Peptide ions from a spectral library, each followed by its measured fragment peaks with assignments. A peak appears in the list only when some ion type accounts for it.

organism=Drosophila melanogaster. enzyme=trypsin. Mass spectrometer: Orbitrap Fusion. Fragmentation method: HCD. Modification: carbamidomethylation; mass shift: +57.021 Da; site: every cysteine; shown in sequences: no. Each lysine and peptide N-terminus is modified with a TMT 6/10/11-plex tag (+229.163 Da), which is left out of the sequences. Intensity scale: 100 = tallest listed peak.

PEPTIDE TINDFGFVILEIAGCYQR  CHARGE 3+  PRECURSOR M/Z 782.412
120.081/100 (imm. F)|136.075/11 (imm. Y)|175.119/15 (y1)|230.169/9 (intact tag)|331.218/9 (b1)|
673.371/23 (b4)|683.293/26 (y5)|754.330/17 (y6)|820.437/12 (b5)|867.412/10 (y7)|
877.460/41 (b6)|996.456/18 (y8)|1024.531/29 (b7)|1025.535/32 (b7 isotope)|1109.536/10 (y9)|
1123.599/17 (b8)
Confidence: 0.99

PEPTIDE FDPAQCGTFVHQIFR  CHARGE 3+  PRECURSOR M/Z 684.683
110.071/86 (imm. H)|120.081/75 (imm. F)|133.043/36 (imm. C(cam))|175.119/58 (y1)|230.170/100 (intact tag)|
322.187/26 (y2)|492.265/94 (b2)|563.330/38 (y4)|660.356/76 (b4)|700.386/44 (y5)|
788.416/31 (b5)
Confidence: 0.99

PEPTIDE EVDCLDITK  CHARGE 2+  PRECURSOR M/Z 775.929
230.170/97 (intact tag)|276.064/5 (int(DC))|331.218/25 (a1)|359.212/55 (b1)|375.133/4 (int(VDC))|
376.275/37 (y1)|389.148/8 (int(DCL))|430.286/10 (a2)|458.281/21 (b2)|477.323/34 (y2)|
504.176/5 (int(DCLD))|573.308/71 (b3)|590.407/48 (y3)|705.344/14 (a4)|705.433/17 (y4)|
733.338/24 (b4)|766.924/8 (precursor-H2O 2+)|818.428/10 (a5)|818.518/11 (y5)|846.422/14 (b5)|
961.449/100 (b6)|978.548/26 (y6)|1074.533/20 (b7)|1093.576/16 (y7)|1175.580/8 (b8)|
1192.647/12 (y8)
Confidence: 0.99

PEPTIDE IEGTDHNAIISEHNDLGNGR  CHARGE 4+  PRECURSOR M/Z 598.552
110.071/100 (imm. H)|158.092/12 (y1-NH3)|175.119/9 (y1)|230.170/27 (intact tag)|252.109/5 (int(HN))|
343.253/6 (b1)|403.205/11 (y4)|441.709/4 (y8 2+)|441.731/8 (b6 2+)|489.746/8 (b7-H2O 2+)|
498.751/30 (b7 2+)|516.287/16 (y5)|534.269/31 (b8 2+)|631.316/8 (y6)|681.862/4 (b11-H2O 2+)|
728.331/4 (y7-NH3)|745.401/30 (b5)|1098.490/11 (y10)|1211.571/7 (y11)
Confidence: 0.99

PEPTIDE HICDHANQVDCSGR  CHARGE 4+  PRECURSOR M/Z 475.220
110.071/100 (imm. H)|112.087/10 (imm. R-NH3)|133.043/24 (imm. C(cam))|158.092/24 (y1-NH3)|175.119/24 (y1)|
184.118/10 (b1 2+)|230.170/19 (intact tag)|319.172/19 (y3)|359.842/28 (b7 3+)|367.229/35 (b1)|
378.189/21 (b4 2+)|446.717/59 (b5 2+)|479.202/60 (y4)|480.314/16 (b2)|482.237/36 (b6 2+)|
539.261/51 (b7 2+)|594.229/59 (y5)|603.289/10 (b8 2+)|693.300/13 (y6)|755.369/88 (b4)
Confidence: 0.99